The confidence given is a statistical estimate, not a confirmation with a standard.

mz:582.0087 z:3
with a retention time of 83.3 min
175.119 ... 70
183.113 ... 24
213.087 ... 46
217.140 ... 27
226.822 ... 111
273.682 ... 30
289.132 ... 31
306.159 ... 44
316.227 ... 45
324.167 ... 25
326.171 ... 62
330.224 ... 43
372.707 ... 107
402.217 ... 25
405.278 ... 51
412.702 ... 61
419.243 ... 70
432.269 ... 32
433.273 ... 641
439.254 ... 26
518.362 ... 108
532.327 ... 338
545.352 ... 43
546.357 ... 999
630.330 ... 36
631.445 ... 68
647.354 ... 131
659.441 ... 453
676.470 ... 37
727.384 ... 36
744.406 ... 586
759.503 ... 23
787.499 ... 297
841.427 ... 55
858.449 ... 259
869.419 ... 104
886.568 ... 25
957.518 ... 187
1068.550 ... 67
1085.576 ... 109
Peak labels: 175.12: y1 +R, 306.16: y2 +M, 419.24: y3 +L, 532.33: y4 +I, 647.35: y5 +D, 744.41: y6 +P, 372.71: y6^2, 858.45: y7 +N, 957.52: y8 +V, 1085.58: y9 +Q, 433.27: b1 +[+304.2071]-Q, 546.36: b2 +L, 659.44: b3 +I, 787.50: b4 +Q, 886.57: b5 +V, 289.13: y2-17, 402.22: y3-17, 630.33: y5-17, 727.38: y6-17, 841.43: y7-17, 1068.55: y9-17, 405.28: a1, 518.36: a2, 631.45: a3, 759.50: a4, 213.09: int. PD, 326.17: int. PDI, 439.25: int. PDIL
Best candidate: [+304.2071]-QLIQVNPDILMR - near certain
Theoretical neutral mass: 1743.0038 Da
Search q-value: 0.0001
Precursor neutral mass: 1743.004 Da
Order taken from the database: none

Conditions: Protease: trypsin. The mass spectrometer used for acquisition was Orbitrap Fusion Lumos.